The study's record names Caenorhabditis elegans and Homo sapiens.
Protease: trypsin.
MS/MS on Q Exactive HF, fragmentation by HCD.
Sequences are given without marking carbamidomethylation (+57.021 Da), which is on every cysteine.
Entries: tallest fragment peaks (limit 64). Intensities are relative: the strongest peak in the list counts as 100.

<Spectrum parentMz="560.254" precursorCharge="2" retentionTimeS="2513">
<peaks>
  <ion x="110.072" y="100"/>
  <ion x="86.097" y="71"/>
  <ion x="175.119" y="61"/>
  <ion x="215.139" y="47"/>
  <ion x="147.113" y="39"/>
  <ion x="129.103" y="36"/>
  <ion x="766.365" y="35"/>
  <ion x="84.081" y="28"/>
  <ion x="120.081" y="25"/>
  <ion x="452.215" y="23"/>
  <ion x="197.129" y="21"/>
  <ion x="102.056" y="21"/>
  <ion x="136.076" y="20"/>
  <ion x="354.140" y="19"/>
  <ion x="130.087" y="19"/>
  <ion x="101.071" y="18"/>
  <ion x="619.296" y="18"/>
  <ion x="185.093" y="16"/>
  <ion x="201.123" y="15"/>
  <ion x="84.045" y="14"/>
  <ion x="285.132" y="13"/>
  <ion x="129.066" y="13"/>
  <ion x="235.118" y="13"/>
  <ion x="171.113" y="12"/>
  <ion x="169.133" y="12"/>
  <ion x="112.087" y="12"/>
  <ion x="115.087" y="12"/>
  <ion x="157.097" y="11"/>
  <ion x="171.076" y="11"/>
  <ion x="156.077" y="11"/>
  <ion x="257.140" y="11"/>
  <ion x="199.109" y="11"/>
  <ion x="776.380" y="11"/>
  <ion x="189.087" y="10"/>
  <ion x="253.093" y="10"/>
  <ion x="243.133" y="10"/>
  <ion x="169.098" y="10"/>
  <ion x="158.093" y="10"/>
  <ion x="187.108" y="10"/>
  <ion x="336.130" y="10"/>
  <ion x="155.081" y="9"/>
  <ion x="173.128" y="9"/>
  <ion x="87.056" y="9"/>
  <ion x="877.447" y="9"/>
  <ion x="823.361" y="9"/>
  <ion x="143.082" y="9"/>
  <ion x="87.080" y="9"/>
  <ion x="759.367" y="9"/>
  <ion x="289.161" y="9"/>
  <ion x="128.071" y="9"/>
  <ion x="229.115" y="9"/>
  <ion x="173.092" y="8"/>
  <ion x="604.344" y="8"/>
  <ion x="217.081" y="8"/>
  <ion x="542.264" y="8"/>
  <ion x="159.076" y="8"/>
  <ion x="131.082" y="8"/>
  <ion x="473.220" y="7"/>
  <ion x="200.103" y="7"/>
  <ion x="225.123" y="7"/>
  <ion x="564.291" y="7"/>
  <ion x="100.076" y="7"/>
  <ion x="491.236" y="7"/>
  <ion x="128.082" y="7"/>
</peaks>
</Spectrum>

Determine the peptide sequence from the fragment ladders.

The precursor ion at m/z 560.254 carries charge 2+, so its neutral mass is 1118.493 Da.

We read the y series from the C-terminus, starting from water plus a proton (19.018):
y1 175.119: +156.101 = R
y2 289.161: +114.042 = N
y ion 491.236: +202.075 = maybe A + M, or D + S; order not shown
y ion 619.296: +128.060 = Q
y ion 766.365: +147.069 = F
Gap between the last y ion and the whole peptide (MH+): 353.14 = an unassigned stretch

Reading from the N-terminal end, the b series starts at a proton (1.007):
b2 217.081: +216.074 = maybe D + T, or E + S; order not shown
b3 354.140: +137.059 = H

So far the sequence reads <216.074>HFQ<202.075>NR, with masses in place of the unread parts.

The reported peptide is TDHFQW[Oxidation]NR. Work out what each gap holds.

- TD: calculated 216.075, observed 216.074
- W[Oxidation]: calculated 202.074, observed 202.075
The peptide's calculated mass is 1118.489 Da.

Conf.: 90%
What each peak is: y(1) = 175.119, y(2) = 289.161, y(3) = 491.236, y(4) = 619.296, y(5) = 766.365, y(6)++ = 452.215, b(2) = 217.081, b(3) = 354.140, y(1)-NH3 = 158.093, b(3)-H2O = 336.130, a(2) = 189.087, imm Q-NH3 = 84.045, imm N = 87.056, imm Q = 101.071, imm H = 110.072, imm R-NH3 = 112.087, imm F = 120.081